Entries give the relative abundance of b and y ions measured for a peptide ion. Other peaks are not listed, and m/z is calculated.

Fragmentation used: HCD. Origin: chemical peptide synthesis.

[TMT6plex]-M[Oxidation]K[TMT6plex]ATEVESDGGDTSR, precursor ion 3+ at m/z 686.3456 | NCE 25
175.119 1100 y1
363.199 6298 y3
367.735 300 b2^2
403.254 800 b3^2
453.778 900 b4^2
518.299 2600 b5^2
567.833 1800 b6^2
592.269 6201 y6
632.355 3401 b7^2
675.871 900 b8^2
707.295 500 y7
733.384 9501 b9^2
761.895 400 b10^2
790.406 400 b11^2
794.328 1999 y8
840.916 800 y14^2
847.919 9999 b12^2
898.443 1000 b13^2
923.370 1500 y9
941.959 900 b14^2
1022.439 1600 y10
1151.481 700 y11
1252.529 400 y12

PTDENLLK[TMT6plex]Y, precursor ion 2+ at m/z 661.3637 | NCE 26
199.108 1700 b2
314.135 1899 b3
443.177 2500 b4
539.339 7997 y2
557.220 1899 b5
562.313 1100 y7^2
570.827 7997 b8^2
652.423 9999 y3
670.304 3100 b6
765.507 4299 y4
783.388 1200 b7
879.550 4599 y5
1008.593 2199 y6
1123.620 4899 y7
1224.667 2300 y8

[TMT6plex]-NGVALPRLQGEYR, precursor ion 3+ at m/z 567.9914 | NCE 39
175.119 6201 y1
338.182 9999 y2
344.213 1000 b1
401.235 1899 b2
469.293 1300 b7^2
500.303 3501 b3
509.775 600 y8^2
524.246 1200 y4
525.835 300 b8^2
571.340 7900 b4
589.864 500 b9^2
601.836 700 y10^2
618.375 1500 b10^2
652.305 1300 y5
679.881 1300 y12^2
682.896 6201 b11^2
684.424 3000 b5
764.428 1800 b12^2
765.389 2500 y6

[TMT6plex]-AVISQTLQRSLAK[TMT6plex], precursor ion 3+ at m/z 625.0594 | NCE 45
301.207 9301 b1
376.276 6201 y1
400.276 9999 b2
402.269 300 y5^2
447.313 5297 y2
466.298 200 y6^2
513.360 6801 b3
522.840 400 y7^2
560.397 2500 y3
600.392 3501 b4
613.875 700 b9^2
637.393 400 y9^2
647.429 4599 y4
657.391 700 b10^2
680.909 800 y10^2
728.450 3501 b5
737.451 800 y11^2
749.451 400 b12^2
786.985 600 y12^2
803.530 400 y5
829.498 3601 b6
942.582 1100 b7
1044.673 400 y7
1070.641 800 b8
1145.720 300 y8
1273.779 300 y9
1360.811 1500 y10
1473.895 400 y11

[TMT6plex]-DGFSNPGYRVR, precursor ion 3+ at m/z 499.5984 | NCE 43
175.119 7997 y1
215.648 200 y3^2
274.187 2400 y2
297.180 400 y4^2
325.690 200 y5^2
345.197 5898 b1
374.217 7001 y6^2
402.219 9999 b2
430.288 200 y3
431.238 1000 y7^2
474.754 700 y8^2
548.288 700 y9^2
549.287 8500 b3
576.799 5000 y10^2
593.352 600 y4
612.304 700 b9^2
636.319 4899 b4
650.373 1100 y5
661.838 500 b10^2
747.426 2400 y6
750.362 4399 b5
861.469 300 y7
904.436 300 b7
948.501 400 y8

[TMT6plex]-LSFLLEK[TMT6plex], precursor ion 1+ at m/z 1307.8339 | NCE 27
343.254 1000 b1
376.276 7699 y1
430.286 800 b2
505.318 4199 y2
577.355 1800 b3
618.402 4199 y3
690.439 5898 b4
731.486 2400 y4
803.523 7299 b5
878.555 1300 y5
932.565 9999 b6
965.587 5097 y6

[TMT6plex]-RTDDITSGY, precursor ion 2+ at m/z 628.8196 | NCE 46
182.081 3100 y1
239.103 1400 y2
326.135 100 y3
359.190 9999 b4^2
386.271 400 b1
415.732 300 b5^2
466.256 200 b6^2
602.346 1100 b3
717.373 2600 b4
830.457 200 b5

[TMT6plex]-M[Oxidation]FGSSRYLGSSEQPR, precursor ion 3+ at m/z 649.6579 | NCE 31
175.119 1666 y1
272.172 3332 y2
400.230 6664 y3
456.234 3332 b6^2
529.273 1666 y4
616.305 1666 y5
640.323 3332 y11^2
668.328 3332 b4
703.337 1666 y6
712.350 3332 y13^2
760.358 9999 y7
774.372 5000 b12^2
785.884 6664 y14^2
838.401 5000 b13^2
873.442 3332 y8
1036.506 5000 y9

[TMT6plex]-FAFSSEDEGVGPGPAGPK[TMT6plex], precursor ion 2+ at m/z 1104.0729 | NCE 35
376.276 2700 y1
377.239 6699 b1
448.276 6899 b2
473.328 9799 y2
530.350 9999 y3
595.344 4199 b3
601.387 900 y4
682.376 3000 b4
698.440 6298 y5
755.461 2600 y6
769.408 1700 b5
852.514 5600 y7
898.451 1700 b6
909.536 8300 y8
1008.604 900 y9
1013.478 5400 b7
1065.625 1500 y10
1142.520 2300 b8
1194.668 1000 y11
1199.542 4199 b9
1298.610 2300 b10
1309.695 400 y12
1355.632 1999 b11
1509.706 500 b13

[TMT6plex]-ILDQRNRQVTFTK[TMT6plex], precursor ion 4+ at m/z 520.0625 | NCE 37
343.254 600 b1
376.276 700 y1
456.338 500 b2
477.323 1400 y2
485.288 100 b6^2
502.962 9999 y10^3
554.837 300 y7^2
563.338 300 b7^2
571.365 5600 b3
611.859 300 y8^2
624.392 900 y3
725.440 500 y4
824.508 100 y5

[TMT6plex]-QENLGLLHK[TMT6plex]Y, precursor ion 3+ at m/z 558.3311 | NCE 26
338.703 6810 y3^2
358.229 106 b1
395.245 3192 y4^2
451.787 426 y5^2
480.297 638 y6^2
487.271 426 b2
536.839 319 y7^2
539.339 7127 y2
567.827 4574 b8^2
593.861 426 y8^2
601.314 1596 b3
658.382 426 y9^2
676.398 9999 y3
714.398 851 b4
771.420 6597 b5
789.482 2659 y4
884.504 8404 b6
902.566 319 y5
959.588 745 y6
997.588 5849 b7

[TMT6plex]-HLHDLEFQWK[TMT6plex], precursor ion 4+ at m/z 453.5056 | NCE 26
281.681 300 y2^2
309.190 300 b3^2
325.513 200 b6^3
366.703 2900 b4^2
376.276 5698 y1
423.245 2099 b5^2
480.313 500 b2
487.766 9999 b6^2
561.301 2900 b7^2
562.355 5097 y2
617.372 300 b3
625.330 1000 b8^2
690.414 100 y3
732.399 300 b4
845.483 100 b5
974.526 300 b6

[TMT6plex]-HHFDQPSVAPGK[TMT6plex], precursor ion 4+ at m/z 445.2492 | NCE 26
265.679 9999 y3^2
301.197 600 y4^2
326.182 200 b3^2
360.180 400 b7^3
367.229 100 b1
376.276 1000 y1
383.695 600 b4^2
433.297 4099 y2
447.725 4399 b5^2
496.251 600 b6^2
504.288 400 b2
530.350 6601 y3
539.767 3200 b7^2
589.301 1200 b8^2
601.387 400 y4
624.820 1000 b9^2
651.356 300 b3
766.383 600 b4
894.442 1300 b5